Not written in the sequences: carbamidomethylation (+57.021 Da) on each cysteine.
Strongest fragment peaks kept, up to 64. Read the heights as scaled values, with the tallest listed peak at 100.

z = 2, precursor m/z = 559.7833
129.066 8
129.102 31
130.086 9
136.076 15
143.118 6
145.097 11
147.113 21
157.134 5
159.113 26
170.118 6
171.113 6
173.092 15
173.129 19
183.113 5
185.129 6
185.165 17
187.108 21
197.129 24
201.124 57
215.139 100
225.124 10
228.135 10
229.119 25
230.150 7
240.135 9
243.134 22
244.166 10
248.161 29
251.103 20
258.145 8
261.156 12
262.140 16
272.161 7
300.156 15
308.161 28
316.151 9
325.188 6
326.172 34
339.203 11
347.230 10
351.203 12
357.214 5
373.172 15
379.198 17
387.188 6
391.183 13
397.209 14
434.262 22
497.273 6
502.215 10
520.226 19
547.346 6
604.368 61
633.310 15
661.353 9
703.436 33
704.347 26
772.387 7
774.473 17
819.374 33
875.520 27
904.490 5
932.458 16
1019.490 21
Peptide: VSLDALEEDK
Confidence in the match: confident
Chemical formula: C47H79N11O20; Theoretical neutral mass: 1117.5503 Da; Mass error: +1.6 ppm; Cleavages seen: 9 of 9; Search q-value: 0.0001; Species: Fusobacterium nucleatum; Measured neutral mass: 1117.552 Da
Explained peaks: 129.10: y1-H2O+, 130.09: y1-NH3+, 147.11: y1+, 159.11: a2+, 187.11: b2+, 262.14: y2+, 300.16: internal LDA, 316.15: internal SLD, 373.17: y3-H2O+, 387.19: internal SLDA, 391.18: y3+, 397.21: b4-H2O+, 502.22: y4-H2O+, 520.23: y4+, 633.31: y5+, 704.35: y6+, 819.37: y7+, 932.46: y8+, 1019.49: y9+

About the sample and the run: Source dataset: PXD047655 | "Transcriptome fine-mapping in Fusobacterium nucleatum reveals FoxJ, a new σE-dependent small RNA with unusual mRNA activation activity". Organism of origin: Fusobacterium nucleatum subsp. nucleatum ATCC 23726. The sample: strain: ATCC 23726; material: cells; genome: NZ_CP028109.1. Protease: trypsin. Instrument = Orbitrap Fusion; fragmentation = HCD.